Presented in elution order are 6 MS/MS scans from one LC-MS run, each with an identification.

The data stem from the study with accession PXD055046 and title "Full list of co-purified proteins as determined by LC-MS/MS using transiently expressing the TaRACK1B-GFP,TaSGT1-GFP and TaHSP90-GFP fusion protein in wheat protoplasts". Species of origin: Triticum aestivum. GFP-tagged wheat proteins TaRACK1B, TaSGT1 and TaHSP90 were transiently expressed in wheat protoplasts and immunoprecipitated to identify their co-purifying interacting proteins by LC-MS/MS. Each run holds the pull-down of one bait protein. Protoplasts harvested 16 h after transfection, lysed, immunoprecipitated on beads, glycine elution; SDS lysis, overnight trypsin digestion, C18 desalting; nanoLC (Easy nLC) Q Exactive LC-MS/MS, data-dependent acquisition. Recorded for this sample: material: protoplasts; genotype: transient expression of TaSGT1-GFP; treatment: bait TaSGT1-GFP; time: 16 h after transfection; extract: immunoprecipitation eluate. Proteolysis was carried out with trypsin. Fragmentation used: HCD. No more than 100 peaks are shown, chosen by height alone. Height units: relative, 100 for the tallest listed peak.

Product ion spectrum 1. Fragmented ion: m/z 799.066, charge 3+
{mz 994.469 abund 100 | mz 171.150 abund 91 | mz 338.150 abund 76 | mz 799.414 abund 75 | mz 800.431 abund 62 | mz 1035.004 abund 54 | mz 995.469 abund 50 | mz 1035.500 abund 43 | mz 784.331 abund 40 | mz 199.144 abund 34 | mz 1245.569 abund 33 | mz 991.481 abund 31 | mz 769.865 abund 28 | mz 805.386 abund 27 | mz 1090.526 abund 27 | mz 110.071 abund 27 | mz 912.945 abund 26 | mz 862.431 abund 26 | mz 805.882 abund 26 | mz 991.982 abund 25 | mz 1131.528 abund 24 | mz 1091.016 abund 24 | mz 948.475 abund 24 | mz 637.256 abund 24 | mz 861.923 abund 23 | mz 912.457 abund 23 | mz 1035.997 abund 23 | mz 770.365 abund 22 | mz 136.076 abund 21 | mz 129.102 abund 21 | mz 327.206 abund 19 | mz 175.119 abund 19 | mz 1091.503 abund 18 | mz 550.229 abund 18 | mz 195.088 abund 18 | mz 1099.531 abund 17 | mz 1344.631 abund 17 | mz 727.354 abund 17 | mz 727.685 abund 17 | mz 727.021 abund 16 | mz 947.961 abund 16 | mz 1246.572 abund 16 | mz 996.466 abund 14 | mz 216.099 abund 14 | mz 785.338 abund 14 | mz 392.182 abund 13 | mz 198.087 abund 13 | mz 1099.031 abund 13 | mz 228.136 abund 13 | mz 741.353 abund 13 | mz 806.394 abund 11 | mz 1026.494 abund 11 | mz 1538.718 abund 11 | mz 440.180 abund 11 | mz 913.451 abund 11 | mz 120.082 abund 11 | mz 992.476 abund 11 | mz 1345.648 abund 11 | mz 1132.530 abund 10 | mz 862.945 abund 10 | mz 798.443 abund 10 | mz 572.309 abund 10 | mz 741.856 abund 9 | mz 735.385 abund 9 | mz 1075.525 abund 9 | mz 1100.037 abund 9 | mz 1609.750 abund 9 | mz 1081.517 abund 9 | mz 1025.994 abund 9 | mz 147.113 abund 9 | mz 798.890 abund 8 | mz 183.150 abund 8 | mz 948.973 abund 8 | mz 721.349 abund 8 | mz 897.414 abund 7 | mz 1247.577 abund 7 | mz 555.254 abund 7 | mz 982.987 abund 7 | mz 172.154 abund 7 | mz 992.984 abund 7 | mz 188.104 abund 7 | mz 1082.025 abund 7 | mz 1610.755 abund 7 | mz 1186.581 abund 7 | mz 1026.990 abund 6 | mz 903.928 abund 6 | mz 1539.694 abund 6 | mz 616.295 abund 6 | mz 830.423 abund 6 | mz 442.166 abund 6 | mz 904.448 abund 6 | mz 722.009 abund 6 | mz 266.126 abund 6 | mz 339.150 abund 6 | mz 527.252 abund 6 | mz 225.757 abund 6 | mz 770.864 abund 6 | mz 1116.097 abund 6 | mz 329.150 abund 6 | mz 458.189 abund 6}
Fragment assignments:
- 994.469: y8
- 171.150: a2
- 338.150: y2
- 1035.004: y19^2+
- 995.469: y8 iso1
- 1035.500: y19^2+ iso1
- 784.331: y6
- 199.144: b2
- 1245.569: y10
- 991.481: y18^2+
- 769.865: y13^2+
- 805.386: y14^2+
- 1090.526: y20-NH3^2+
- 110.071: imm. H
- 862.431: y15^2+ iso1
- 805.882: y14^2+ iso1
- 991.982: y18^2+ iso1
- 1131.528: y9
- 637.256: y5
- 861.923: y15^2+
- 912.457: y16^2+
- 1035.997: y19^2+ iso2
- 770.365: y13^2+ iso1
- 327.206: b3
- 175.119: y1
- 550.229: y4
- 195.088: int(GH)
- 1099.531: y20^2+ iso1
- 1344.631: y11
- 947.961: y17^2+
- 1246.572: y10 iso1
- 996.466: y8 iso2
- 216.099: int(QS)
- 785.338: y6 iso1
- 198.087: int(QS-H2O)
- 1099.031: y20^2+
- 228.136: int(VQ)
- 741.353: y12^2+
- 1026.494: y19-H2O^2+ iso1
- 1538.718: y13
- 120.082: imm. F
- 992.476: y18^2+ iso2
- 1132.530: y9 iso1
- 572.309: b6
- 741.856: y12^2+ iso1
- 1100.037: y20^2+ iso2
- 1609.750: y14
- 1025.994: y19-H2O^2+
- 897.414: y7
- 1247.577: y10 iso2
- 172.154: a2 iso1
- 992.984: y18^2+ iso3
- 188.104: int(QS-CO)
- 1610.755: y14 iso1
- 1026.990: y19-H2O^2+ iso2
- 903.928: y16-NH3^2+
- 266.126: int(AGH)
- 339.150: y2 iso1
- 770.864: y13^2+ iso2
Proposed sequence: VVQSSATLAGHVNHPIFSPDM[+31.9898]R
Probability: 90%
Share of listed intensity explained: 70%
Bond coverage: 19 of 21

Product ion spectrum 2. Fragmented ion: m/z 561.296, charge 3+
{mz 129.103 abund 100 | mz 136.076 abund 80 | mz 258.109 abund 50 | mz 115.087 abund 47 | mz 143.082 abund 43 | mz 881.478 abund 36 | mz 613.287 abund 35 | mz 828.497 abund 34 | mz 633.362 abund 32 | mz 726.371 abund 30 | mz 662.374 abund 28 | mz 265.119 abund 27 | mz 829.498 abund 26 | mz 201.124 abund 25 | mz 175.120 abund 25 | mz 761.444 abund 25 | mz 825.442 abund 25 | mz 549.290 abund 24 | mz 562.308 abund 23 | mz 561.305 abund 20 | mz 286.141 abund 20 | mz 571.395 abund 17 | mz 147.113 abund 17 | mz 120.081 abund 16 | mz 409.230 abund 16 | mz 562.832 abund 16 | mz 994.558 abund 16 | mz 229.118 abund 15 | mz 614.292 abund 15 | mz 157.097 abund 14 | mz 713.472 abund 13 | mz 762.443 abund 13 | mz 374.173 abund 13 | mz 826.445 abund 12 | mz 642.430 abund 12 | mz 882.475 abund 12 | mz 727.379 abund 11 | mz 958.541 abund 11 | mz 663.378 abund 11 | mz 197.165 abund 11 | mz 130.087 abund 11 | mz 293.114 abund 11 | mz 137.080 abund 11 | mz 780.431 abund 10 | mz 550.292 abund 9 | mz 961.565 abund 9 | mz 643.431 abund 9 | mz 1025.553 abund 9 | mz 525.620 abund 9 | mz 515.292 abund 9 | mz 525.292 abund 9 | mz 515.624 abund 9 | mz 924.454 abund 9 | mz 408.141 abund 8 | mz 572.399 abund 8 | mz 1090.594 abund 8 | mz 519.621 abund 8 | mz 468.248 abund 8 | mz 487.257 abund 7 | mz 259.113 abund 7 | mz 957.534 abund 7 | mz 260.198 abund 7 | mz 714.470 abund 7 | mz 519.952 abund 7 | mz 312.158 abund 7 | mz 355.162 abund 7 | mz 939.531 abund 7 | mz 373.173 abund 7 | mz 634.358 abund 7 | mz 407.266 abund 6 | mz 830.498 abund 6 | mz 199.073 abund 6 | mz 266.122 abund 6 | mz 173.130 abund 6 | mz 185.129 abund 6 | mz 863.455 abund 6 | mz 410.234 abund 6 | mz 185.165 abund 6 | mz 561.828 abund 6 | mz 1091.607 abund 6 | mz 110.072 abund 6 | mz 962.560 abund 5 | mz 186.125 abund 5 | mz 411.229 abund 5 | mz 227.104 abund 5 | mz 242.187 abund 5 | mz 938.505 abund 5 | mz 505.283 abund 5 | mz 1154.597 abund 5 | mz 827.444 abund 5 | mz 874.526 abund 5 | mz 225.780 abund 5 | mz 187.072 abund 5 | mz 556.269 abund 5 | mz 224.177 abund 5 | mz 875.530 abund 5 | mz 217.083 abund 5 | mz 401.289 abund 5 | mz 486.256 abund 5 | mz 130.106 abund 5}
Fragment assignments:
- 258.109: b3
- 115.087: a2
- 143.082: b2
- 613.287: y5
- 726.371: y6
- 662.374: y6-CH4SO
- 175.120: y1
- 761.444: y7-CH4SO
- 825.442: y7
- 549.290: y5-CH4SO
- 286.141: int(DLG)
- 409.230: y3
- 614.292: y5 iso1
- 762.443: y7-CH4SO iso1
- 826.445: y7 iso1
- 727.379: y6 iso1
- 663.378: y6-CH4SO iso1
- 550.292: y5-CH4SO iso1
- 961.565: y9-CH4SO
- 1025.553: y9
- 259.113: b3 iso1
- 373.173: int(GVES)
- 410.234: y3 iso1
- 110.072: imm. H
- 962.560: y9-CH4SO iso1
- 1154.597: y10
- 827.444: y7 iso2
- 874.526: y8-CH4SO
- 556.269: y4
- 875.530: y8-CH4SO iso1
Proposed sequence: AADLGVESIVIGM[+15.9949]PHR isolated at M+1
Probability: 99%
Share of listed intensity explained: 36%
Bond coverage: 10 of 15

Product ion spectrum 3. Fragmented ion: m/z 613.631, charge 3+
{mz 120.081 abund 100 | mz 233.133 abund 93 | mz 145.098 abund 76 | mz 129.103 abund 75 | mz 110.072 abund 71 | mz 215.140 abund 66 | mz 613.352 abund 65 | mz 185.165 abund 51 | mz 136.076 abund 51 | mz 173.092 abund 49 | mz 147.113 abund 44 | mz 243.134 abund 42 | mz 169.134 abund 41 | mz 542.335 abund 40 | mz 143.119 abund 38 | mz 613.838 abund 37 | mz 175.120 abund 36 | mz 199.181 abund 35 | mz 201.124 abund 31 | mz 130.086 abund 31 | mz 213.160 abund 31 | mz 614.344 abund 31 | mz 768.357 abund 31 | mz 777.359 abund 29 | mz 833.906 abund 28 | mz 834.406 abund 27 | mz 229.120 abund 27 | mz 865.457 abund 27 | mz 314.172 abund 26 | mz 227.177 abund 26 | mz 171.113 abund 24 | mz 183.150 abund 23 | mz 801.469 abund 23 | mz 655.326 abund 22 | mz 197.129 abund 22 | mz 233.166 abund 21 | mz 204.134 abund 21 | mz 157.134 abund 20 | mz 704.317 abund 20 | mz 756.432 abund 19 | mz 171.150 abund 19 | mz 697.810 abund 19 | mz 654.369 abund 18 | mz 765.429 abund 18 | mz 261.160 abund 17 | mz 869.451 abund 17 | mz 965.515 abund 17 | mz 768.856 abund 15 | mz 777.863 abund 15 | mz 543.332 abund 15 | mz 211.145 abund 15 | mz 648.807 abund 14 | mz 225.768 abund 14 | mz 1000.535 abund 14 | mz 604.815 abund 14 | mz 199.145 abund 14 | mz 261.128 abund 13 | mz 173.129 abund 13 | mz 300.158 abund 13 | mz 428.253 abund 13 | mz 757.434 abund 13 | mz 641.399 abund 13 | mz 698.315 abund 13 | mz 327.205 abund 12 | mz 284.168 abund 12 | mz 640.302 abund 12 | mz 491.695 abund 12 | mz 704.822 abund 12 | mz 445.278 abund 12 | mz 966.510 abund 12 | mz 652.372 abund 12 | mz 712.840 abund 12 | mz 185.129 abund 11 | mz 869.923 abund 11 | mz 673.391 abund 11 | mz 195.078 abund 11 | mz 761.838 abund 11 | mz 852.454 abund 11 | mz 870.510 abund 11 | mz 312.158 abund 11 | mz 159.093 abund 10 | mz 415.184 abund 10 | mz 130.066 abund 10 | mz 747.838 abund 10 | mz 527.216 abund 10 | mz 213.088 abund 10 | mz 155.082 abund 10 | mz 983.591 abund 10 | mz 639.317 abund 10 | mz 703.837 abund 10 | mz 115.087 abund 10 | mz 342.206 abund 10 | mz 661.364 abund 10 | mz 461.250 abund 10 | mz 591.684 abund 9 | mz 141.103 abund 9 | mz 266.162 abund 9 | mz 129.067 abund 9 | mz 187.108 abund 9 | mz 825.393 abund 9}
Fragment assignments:
- 145.098: a2
- 129.103: y1-H2O
- 173.092: b2
- 147.113: y1
- 130.086: y1-NH3
- 768.357: y14-H2O^2+
- 777.359: y14^2+
- 833.906: y15^2+
- 834.406: y15^2+ iso1
- 314.172: int(AIE)
- 204.134: y2
- 768.856: y14-H2O^2+ iso1
- 777.863: y14^2+ iso1
- 648.807: y12^2+
- 428.253: y4-NH3
- 640.302: y12-NH3^2+
- 445.278: y4
- 712.840: y13^2+
- 673.391: y6
- 155.082: b2-H2O
- 703.837: y13-H2O^2+
- 342.206: int(ILD)
- 187.108: y2-NH3
- 825.393: y15-NH3^2+
Proposed sequence: TAIEQATDNAILDQLGK with a calcium ion in place of two protons (+37.947 Da); the site is not settled
Probability: 90%

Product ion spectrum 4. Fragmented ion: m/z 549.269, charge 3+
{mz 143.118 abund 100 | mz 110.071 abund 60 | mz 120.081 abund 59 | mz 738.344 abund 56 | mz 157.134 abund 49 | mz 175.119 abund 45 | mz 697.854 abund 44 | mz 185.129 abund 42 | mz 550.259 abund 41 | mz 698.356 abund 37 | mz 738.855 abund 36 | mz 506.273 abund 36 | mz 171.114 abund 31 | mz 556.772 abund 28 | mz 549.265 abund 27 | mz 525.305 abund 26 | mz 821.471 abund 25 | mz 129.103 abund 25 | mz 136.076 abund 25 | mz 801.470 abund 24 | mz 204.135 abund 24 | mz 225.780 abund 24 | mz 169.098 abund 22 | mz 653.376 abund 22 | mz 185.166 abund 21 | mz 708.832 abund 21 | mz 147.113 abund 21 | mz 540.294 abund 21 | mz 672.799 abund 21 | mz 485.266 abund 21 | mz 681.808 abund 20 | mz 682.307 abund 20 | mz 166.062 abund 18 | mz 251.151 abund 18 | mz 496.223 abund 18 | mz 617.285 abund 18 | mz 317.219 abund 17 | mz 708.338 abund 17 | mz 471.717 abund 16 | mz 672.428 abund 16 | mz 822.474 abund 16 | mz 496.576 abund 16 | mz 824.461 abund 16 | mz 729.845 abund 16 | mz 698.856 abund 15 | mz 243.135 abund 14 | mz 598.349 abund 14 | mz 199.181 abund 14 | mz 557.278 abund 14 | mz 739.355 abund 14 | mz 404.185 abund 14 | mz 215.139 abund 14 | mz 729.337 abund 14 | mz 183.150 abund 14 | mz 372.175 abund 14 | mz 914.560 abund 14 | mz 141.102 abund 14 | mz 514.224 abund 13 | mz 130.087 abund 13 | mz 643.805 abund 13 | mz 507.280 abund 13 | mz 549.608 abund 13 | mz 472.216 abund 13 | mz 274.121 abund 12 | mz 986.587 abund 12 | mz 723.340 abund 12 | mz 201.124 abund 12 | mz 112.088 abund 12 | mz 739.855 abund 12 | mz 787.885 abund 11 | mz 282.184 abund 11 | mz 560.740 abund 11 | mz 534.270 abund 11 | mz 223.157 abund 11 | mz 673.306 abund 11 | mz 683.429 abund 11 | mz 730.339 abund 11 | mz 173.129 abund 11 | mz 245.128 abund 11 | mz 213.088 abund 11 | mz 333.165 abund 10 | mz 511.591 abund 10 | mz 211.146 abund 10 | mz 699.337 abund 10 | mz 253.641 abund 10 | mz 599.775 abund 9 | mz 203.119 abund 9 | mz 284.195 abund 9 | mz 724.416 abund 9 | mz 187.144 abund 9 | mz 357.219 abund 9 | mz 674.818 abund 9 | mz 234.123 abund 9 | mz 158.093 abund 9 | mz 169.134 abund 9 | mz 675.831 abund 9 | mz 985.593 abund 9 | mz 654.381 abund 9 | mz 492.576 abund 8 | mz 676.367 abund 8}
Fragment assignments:
- 143.118: a2
- 120.081: imm. F
- 738.344: y12^2+
- 175.119: y1
- 506.273: y4
- 171.114: b2
- 136.076: imm. Y
- 672.799: y11-H2O^2+
- 681.808: y11^2+
- 682.307: y11^2+ iso1
- 617.285: y10^2+
- 729.845: y12-NH3^2+
- 729.337: y12-H2O^2+
- 507.280: y4 iso1
- 112.088: imm. R-NH3
- 787.885: y13^2+
- 560.740: y9^2+
- 673.306: y11-H2O^2+ iso1
- 245.128: y2-NH3
- 253.641: y4^2+
- 284.195: b3
- 158.093: y1-NH3
Proposed sequence: AVIELENYGLPFSR plus a calcium ion in place of two protons (+37.947 Da), site not determined
Probability: 90%

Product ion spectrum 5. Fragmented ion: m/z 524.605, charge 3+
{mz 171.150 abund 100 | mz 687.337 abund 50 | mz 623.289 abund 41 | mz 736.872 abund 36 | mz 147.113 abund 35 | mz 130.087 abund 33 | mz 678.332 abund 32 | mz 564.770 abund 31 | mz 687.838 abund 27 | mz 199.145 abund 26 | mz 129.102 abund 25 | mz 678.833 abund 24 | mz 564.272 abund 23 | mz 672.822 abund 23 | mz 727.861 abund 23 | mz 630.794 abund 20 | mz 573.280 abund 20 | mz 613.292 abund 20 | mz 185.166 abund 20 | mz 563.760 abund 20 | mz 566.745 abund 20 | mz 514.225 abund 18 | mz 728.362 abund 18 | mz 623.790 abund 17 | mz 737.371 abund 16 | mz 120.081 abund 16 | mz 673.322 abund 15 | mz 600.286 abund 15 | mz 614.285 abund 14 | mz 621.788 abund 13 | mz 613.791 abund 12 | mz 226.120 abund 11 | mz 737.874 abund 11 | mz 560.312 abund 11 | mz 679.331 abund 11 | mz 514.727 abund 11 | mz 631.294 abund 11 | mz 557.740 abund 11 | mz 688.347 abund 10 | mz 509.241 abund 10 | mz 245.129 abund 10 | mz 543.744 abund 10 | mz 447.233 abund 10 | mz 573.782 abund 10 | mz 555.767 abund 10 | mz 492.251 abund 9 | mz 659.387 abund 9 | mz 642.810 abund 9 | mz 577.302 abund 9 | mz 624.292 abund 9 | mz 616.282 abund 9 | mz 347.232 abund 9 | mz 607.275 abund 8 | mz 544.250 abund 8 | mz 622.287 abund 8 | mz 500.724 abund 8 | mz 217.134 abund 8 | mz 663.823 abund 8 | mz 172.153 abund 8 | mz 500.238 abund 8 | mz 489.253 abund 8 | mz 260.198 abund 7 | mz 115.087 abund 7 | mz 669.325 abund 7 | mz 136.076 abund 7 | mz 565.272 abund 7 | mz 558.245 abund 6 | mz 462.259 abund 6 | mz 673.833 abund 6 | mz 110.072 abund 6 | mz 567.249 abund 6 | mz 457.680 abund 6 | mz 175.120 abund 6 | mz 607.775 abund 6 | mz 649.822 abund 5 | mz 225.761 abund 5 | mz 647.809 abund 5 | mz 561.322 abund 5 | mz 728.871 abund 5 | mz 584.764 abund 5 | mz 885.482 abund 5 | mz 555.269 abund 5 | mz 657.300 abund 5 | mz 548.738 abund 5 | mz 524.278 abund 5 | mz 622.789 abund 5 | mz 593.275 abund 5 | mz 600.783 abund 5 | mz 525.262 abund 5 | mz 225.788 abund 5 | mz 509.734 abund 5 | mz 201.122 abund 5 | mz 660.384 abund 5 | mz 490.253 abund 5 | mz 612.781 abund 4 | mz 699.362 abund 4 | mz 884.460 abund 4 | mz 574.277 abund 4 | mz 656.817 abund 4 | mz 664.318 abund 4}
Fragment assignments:
- 171.150: a2
- 687.337: y12^2+
- 736.872: y13^2+
- 147.113: y1
- 130.087: y1-NH3
- 678.332: y12-H2O^2+
- 564.770: y10-NH3^2+
- 687.838: y12^2+ iso1
- 199.145: b2
- 129.102: y1-H2O
- 678.833: y12-H2O^2+ iso1
- 564.272: y10-H2O^2+
- 727.861: y13-H2O^2+
- 630.794: y11^2+
- 573.280: y10^2+
- 728.362: y13-H2O^2+ iso1
- 737.371: y13^2+ iso1
- 621.788: y11-H2O^2+
- 737.874: y13^2+ iso2
- 679.331: y12-H2O^2+ iso2
- 631.294: y11^2+ iso1
- 573.782: y10^2+ iso1
- 347.232: y3
- 622.287: y11-H2O^2+ iso1
- 172.153: a2 iso1
- 260.198: y2
- 136.076: imm. Y
- 565.272: y10-NH3^2+ iso1
- 728.871: y13-H2O^2+ iso2
- 622.789: y11-H2O^2+ iso2
- 201.122: int(SL)
Proposed sequence: VVIDQAIAYVDSLK and a calcium ion in place of two protons (+37.947 Da), position not fixed by the fragments
Probability: 90%

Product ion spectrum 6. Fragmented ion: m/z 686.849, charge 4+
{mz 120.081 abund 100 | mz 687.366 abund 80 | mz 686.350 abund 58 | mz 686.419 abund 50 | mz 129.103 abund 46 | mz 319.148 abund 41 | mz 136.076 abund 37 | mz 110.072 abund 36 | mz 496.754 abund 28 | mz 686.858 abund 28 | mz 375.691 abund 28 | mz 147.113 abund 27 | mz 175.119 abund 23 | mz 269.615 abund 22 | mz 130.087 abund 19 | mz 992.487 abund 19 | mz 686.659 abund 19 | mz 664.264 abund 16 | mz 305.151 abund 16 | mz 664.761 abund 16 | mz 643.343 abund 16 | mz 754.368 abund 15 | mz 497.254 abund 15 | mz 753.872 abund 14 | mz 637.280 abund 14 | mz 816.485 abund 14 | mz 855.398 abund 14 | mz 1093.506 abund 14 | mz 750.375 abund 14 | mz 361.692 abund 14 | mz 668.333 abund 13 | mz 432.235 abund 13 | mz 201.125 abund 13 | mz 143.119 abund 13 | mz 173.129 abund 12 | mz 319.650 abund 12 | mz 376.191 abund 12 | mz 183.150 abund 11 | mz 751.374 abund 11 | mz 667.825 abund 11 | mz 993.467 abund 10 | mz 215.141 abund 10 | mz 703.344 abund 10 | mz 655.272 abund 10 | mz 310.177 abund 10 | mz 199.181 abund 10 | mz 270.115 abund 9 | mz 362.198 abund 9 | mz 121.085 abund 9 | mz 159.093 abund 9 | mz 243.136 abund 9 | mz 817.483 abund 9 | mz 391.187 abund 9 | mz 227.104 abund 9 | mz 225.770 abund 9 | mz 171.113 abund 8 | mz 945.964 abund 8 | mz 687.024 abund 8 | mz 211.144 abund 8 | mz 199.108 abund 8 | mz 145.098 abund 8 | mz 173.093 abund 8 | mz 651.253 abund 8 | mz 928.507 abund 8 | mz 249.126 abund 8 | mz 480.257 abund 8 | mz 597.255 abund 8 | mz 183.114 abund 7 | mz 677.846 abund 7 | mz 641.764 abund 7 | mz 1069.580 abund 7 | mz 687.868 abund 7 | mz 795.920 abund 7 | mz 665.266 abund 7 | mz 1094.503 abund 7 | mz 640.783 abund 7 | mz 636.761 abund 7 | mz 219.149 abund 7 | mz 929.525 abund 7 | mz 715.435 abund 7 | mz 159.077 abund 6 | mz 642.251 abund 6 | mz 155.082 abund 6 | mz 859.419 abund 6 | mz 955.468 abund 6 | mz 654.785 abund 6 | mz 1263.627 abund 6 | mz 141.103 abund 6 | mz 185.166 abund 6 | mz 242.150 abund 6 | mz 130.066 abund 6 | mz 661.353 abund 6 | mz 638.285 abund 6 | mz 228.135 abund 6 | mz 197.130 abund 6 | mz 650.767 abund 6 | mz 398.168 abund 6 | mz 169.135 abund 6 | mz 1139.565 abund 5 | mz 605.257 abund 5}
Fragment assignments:
- 120.081: imm. F
- 129.103: y1-H2O
- 319.148: b5^2+
- 136.076: imm. Y
- 110.072: imm. H
- 496.754: b8^2+
- 375.691: b6^2+
- 147.113: y1
- 269.615: b4^2+
- 130.087: y1-NH3
- 992.487: b8
- 754.368: y14^2+ iso1
- 497.254: int(HM[+15.9949]VL)
- 753.872: y14^2+
- 637.280: b5
- 855.398: y7
- 1093.506: y9
- 750.375: b6
- 432.235: b7^2+
- 201.125: int(VT)
- 143.119: int(GI-CO)
- 173.129: int(VT-CO)
- 319.650: b5^2+ iso1
- 376.191: int(EFV)
- 751.374: b6 iso1
- 667.825: y12^2+
- 215.141: int(IT)
- 703.344: y13^2+
- 310.177: y2
- 270.115: b4^2+ iso1
- 121.085: imm. F iso1
- 243.136: int(LE)
- 391.187: b3
- 171.113: int(GI)
- 145.098: int(TA-CO)
- 173.093: int(TA)
- 928.507: b8-CH4SO
- 183.114: int(VT-H2O)
- 1094.503: y9 iso1
- 155.082: int(TA-H2O)
- 1263.627: y11
- 242.150: int(AGI)
- 661.353: b11-H2O^2+
- 638.285: b5 iso1
- 197.130: int(IT-H2O)
- 1139.565: b9
Proposed sequence: RD[-18.0106]HM[+15.9949]VLLEFVTAAGITHGMDELYK
Probability: 85%
Alternatives: another sequence or form (15%)
Share of listed intensity explained: 53%
Bond coverage: 15 of 23